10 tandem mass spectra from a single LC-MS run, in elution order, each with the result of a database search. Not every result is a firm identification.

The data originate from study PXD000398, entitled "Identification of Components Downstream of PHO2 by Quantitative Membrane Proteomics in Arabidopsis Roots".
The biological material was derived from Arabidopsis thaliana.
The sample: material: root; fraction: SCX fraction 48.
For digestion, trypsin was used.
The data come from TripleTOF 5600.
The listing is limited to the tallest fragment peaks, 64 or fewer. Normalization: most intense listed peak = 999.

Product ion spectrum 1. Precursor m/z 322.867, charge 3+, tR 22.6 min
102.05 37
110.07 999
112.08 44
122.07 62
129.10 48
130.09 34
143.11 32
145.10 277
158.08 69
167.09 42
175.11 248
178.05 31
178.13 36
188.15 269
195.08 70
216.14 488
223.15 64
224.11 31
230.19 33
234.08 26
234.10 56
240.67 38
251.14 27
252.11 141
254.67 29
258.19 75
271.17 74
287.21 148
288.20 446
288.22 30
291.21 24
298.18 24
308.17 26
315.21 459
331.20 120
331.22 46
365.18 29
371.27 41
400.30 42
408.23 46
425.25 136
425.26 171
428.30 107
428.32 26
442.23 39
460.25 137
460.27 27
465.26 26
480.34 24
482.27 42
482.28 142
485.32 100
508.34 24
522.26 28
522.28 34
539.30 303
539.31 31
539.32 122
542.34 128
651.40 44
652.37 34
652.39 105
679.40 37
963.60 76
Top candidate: (+144.10)-AVLGGHIR
Reliability: favoured
Assigned peaks: 252.11 int. GGH, 271.17 y_2-NH3, 288.20 y_2, 308.17 int. GHI, 315.21 b_2, 331.20 b_6-H2O 2+, 400.30 a_3, 408.23 y_3-NH3, 425.26 y_3, 428.30 b_3, 465.26 y_4-NH3, 482.28 y_4, 485.32 b_4, 522.28 y_5-NH3, 539.30 y_5, 542.34 b_5, 651.40 a_6, 652.39 y_6, 679.40 b_6

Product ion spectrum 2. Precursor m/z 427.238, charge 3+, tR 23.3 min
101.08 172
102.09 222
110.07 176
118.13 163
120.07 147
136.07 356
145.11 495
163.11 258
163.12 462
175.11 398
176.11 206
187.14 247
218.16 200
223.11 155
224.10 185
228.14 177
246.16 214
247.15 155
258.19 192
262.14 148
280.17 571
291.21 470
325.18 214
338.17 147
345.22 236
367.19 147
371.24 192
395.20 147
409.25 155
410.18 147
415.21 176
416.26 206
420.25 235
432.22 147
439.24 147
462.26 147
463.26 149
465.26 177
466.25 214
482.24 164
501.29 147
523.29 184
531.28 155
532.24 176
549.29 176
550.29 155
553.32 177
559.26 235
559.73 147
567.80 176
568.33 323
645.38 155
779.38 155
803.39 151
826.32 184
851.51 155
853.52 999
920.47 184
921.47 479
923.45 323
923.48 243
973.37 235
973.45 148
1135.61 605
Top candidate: unknown

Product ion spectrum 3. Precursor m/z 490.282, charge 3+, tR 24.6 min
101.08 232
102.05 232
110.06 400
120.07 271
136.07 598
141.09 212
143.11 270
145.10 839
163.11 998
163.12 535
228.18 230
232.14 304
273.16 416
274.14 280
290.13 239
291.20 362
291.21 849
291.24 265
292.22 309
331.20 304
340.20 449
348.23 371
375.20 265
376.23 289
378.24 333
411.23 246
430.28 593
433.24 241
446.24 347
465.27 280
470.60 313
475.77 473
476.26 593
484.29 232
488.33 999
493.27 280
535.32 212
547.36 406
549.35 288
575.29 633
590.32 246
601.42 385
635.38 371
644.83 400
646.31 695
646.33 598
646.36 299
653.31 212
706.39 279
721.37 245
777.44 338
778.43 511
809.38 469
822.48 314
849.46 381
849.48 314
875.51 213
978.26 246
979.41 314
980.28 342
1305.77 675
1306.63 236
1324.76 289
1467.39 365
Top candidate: (+144.10)-QVHPDIGISSK(+144.10)
Reliability: probable
Assigned peaks: 273.16 b_1, 291.21 y_1, 378.24 y_2, 446.24 b_7 2+, 465.27 y_3, 590.32 y_10-NH3 2+, 635.38 y_5, 721.37 b_5

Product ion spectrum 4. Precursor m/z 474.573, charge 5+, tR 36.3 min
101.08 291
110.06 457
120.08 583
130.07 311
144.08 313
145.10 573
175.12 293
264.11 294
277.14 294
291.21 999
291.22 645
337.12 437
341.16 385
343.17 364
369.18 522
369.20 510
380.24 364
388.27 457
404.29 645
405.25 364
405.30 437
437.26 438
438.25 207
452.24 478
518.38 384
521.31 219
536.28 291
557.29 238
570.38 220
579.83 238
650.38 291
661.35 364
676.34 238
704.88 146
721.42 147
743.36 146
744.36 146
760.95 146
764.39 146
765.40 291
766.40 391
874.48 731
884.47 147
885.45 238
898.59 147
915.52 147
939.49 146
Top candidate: unknown

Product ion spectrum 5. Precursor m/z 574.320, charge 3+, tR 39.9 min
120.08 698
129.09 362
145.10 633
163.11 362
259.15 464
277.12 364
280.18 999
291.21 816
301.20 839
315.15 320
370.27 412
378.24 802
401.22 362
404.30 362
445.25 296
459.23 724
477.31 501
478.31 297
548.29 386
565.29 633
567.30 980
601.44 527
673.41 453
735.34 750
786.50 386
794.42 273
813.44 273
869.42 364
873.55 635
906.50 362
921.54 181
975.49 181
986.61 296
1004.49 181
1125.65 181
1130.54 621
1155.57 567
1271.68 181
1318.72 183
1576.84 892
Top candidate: (+144.10)-NAEFELSLK(+144.10)PER
Reliability: favoured
Assigned peaks: 401.22 y_3, 459.23 b_3, 673.41 y_4, 735.34 b_5, 786.50 y_5, 986.61 y_7

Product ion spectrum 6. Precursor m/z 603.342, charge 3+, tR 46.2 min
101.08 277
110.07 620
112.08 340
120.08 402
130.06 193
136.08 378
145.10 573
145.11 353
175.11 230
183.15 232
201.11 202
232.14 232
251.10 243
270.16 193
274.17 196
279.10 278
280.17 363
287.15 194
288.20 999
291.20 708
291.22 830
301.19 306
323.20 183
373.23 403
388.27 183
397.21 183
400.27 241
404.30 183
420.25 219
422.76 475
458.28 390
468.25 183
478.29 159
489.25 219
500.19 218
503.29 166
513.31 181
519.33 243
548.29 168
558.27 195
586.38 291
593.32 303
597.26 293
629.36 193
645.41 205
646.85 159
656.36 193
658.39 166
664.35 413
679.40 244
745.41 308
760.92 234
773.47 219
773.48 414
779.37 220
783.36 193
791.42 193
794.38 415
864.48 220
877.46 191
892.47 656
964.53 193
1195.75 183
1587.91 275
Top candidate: (+144.10)-VK(+144.10)EQAAVDYLDLR
Reliability: uncertain
Assigned peaks: 136.08 immonium Y, 145.11 tag ion, 288.20 y_2, 422.76 b_5 2+, 458.28 b_6 2+, 645.41 b_3, 646.85 b_9 2+, 760.92 b_11 2+, 773.48 b_4

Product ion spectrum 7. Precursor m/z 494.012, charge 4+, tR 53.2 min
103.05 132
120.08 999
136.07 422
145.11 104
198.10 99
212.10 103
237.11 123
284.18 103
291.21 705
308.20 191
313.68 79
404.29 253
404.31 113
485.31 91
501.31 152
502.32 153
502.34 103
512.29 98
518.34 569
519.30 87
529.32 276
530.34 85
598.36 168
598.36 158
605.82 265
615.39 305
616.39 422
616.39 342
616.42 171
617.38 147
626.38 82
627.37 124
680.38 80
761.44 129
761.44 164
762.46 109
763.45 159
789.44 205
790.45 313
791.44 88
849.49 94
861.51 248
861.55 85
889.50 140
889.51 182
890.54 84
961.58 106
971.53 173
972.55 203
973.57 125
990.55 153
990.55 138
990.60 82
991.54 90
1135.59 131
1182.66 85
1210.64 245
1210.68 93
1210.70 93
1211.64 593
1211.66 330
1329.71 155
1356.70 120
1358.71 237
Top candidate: not identified
Part of the spectrum fits: (+144.10)-RVEPYVTYGFPNLK(+144.10), 4+, precursor 493.53. Ions: 518.34 y_3, 529.32 b_3, 615.39 y_4, 762.46 y_5, 789.44 b_5, 1182.66 y_9, 1356.70 b_10

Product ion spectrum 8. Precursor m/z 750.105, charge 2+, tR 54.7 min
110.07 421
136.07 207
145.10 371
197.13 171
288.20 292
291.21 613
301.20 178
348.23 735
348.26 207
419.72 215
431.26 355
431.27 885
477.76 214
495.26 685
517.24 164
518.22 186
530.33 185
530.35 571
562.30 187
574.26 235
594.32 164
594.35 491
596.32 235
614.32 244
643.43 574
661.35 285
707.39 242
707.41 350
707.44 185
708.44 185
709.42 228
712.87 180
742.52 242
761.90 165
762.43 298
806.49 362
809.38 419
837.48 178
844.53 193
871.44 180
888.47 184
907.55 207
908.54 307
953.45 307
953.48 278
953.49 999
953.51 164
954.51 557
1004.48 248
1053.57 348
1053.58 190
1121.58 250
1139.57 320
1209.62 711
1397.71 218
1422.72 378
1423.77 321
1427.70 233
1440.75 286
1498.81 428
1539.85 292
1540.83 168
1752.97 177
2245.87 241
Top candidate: no reliable match

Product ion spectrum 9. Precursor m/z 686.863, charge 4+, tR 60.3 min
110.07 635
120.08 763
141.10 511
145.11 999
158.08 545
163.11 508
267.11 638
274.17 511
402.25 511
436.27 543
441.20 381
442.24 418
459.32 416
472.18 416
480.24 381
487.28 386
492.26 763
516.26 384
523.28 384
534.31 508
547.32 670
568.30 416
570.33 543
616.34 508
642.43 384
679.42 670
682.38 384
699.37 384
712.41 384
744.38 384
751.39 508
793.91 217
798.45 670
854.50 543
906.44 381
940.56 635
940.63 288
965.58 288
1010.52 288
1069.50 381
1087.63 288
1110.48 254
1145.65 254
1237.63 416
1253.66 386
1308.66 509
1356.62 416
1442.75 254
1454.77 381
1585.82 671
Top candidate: no reliable match

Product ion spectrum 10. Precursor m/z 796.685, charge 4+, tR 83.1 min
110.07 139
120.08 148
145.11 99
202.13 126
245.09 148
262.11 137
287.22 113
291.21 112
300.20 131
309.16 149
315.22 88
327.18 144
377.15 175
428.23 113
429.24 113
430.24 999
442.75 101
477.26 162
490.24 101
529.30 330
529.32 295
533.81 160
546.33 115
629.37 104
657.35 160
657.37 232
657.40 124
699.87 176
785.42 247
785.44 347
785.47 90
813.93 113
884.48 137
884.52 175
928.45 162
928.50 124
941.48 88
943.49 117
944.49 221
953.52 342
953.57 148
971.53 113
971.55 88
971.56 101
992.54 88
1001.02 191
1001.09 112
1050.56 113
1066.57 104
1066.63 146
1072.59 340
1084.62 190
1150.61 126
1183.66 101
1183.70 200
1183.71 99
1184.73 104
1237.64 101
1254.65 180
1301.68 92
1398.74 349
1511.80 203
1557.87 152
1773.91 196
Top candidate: no peptide assigned